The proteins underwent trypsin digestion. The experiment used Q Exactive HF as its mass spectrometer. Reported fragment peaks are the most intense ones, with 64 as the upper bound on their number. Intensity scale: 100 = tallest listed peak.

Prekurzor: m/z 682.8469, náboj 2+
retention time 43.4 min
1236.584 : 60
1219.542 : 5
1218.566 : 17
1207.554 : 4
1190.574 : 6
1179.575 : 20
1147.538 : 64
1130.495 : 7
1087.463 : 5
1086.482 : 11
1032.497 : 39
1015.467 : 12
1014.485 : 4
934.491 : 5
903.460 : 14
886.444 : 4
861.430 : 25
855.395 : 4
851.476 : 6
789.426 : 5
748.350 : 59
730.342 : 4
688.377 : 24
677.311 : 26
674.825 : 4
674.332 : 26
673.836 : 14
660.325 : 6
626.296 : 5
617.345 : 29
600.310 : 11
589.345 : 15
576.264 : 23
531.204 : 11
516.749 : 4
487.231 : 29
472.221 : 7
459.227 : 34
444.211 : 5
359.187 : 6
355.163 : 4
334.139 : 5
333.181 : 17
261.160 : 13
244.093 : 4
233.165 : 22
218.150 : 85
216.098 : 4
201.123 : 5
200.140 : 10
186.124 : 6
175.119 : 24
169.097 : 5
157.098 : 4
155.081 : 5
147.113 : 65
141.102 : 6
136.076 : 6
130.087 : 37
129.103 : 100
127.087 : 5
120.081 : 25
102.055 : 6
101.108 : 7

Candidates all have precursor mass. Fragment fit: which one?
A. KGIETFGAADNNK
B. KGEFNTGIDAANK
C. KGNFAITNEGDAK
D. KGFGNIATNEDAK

Best fit: D
For the b and y ions, the match counts are 6 for A, 7 for B, 9 for C and 18 for D.

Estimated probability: 0.99
Fragment matches: 147.113 (y1); 218.150 (y2); 333.181 (y3); 576.264 (y5); 677.311 (y6); 748.350 (y7); 861.430 (y8); 516.749 (y10^2); 1179.575 (y11); 1236.584 (y12); 186.124 (b2); 617.345 (b6); 688.377 (b7); 789.426 (b8); 903.460 (b9); 1032.497 (b10); 1147.538 (b11); 1218.566 (b12); 129.103 (y1-18); 130.087 (y1-17); 200.140 (y2-18); 201.123 (y2-17); 444.211 (y4-18); 730.342 (y7-18); 169.097 (b2-17); 487.231 (b5-17); 600.310 (b6-17); 886.444 (b9-17); 1130.495 (b11-17); 101.108 (a1); 589.345 (a6); 1190.574 (a12); 673.836 (precursor-18^2); 674.332 (precursor-17^2); 216.098 (int. TN); 244.093 (int. NE); 102.055 (immonium E); 120.081 (immonium F)